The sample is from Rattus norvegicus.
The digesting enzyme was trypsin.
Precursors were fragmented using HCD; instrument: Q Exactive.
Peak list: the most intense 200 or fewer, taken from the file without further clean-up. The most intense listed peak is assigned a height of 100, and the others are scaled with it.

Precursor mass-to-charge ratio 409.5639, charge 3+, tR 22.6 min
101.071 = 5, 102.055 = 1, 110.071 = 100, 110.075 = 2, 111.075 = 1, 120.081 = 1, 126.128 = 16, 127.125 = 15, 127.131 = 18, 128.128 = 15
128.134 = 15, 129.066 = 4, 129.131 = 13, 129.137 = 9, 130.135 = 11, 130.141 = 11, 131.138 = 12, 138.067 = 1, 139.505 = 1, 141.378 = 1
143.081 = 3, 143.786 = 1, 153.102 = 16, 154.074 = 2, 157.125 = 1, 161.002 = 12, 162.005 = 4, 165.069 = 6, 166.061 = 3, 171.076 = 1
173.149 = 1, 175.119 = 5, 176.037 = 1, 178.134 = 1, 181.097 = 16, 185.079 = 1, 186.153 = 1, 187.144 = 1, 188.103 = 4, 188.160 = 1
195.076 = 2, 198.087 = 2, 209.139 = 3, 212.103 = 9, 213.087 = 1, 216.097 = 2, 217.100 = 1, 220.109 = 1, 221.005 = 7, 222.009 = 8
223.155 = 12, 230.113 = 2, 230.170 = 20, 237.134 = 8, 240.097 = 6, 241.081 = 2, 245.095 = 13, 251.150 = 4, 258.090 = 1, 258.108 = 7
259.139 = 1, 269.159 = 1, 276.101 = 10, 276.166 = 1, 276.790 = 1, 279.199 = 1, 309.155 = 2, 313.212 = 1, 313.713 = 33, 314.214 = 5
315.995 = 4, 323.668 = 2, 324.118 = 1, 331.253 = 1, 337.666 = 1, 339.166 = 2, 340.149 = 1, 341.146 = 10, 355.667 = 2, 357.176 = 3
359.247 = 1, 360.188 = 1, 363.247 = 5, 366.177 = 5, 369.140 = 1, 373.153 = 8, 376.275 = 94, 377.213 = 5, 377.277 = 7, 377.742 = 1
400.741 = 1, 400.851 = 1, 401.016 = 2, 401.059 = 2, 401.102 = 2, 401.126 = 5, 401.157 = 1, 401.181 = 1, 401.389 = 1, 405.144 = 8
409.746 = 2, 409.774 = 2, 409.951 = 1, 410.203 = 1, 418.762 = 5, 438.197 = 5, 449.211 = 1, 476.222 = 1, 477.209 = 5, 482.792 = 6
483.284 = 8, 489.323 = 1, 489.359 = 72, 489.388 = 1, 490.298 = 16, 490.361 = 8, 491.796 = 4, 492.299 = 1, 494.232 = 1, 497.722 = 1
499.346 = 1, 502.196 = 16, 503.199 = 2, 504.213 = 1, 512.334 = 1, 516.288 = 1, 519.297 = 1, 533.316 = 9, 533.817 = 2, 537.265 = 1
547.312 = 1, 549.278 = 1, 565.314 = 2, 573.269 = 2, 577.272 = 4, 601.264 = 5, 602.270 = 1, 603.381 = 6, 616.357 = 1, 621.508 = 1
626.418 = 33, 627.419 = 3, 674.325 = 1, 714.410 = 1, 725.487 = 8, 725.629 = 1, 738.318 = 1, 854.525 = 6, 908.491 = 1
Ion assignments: imm(H) at 110.071, y1 at 376.275, y2 at 489.359, y3 at 626.418, y3^2 at 313.713, cleaved tag at 230.170, reporter at 127.131, reporter at 126.128, reporter at 127.125, reporter at 128.128, reporter at 128.134, reporter at 129.131, int(HL-CO) at 223.155, reporter at 131.138, reporter at 130.141, reporter at 130.135, reporter at 129.137, y2 13C at 490.361, y1 13C at 377.277, y3^2 13C at 314.214, b5 at 601.264, int(HL) at 251.150, int(NLE) at 357.176, y3 13C at 627.419, int(NLE-H2O) at 339.166, a5 at 573.269, b3 at 401.181, b6 at 738.318, imm(E) at 102.055, y1-NH3 at 359.247, b5 13C at 602.270, imm(H) 13C at 111.075
Match: [Acetyl]-MNLEAHLK[TMT6plex]
How sure: 75%
Alternative assignments: none of these, 25%
Measured neutral mass: 1225.670 Da